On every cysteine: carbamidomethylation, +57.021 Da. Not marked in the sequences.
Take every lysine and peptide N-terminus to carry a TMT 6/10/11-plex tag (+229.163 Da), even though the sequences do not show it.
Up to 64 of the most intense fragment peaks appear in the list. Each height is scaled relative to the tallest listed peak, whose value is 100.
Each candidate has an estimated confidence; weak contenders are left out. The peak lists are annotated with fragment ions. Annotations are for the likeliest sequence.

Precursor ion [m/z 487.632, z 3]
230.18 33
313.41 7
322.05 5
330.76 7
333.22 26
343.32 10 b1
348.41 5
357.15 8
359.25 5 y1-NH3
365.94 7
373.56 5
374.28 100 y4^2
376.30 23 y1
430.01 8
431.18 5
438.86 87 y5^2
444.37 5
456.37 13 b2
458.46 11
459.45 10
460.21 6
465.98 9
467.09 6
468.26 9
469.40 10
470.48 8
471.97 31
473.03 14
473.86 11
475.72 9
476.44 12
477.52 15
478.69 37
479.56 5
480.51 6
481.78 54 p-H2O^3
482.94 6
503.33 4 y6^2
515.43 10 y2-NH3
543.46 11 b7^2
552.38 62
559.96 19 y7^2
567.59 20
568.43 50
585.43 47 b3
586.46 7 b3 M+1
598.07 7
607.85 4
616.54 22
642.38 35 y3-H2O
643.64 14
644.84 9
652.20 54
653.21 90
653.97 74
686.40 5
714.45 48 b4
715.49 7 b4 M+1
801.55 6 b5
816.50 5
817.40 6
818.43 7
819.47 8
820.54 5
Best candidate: LIEESQRK
Chance of being right: 0.99
Intensity explained: 38%
Source protein: Pinin (PNN, Q9H307)
Taxon: Homo sapiens
Residues the ladder does not order: Q6-R7

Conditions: The sample was taken from Homo sapiens. Protease used: trypsin. These are CID spectra acquired on Orbitrap Fusion Lumos. Fragments were measured at unit resolution, so match them within 0.5 m/z.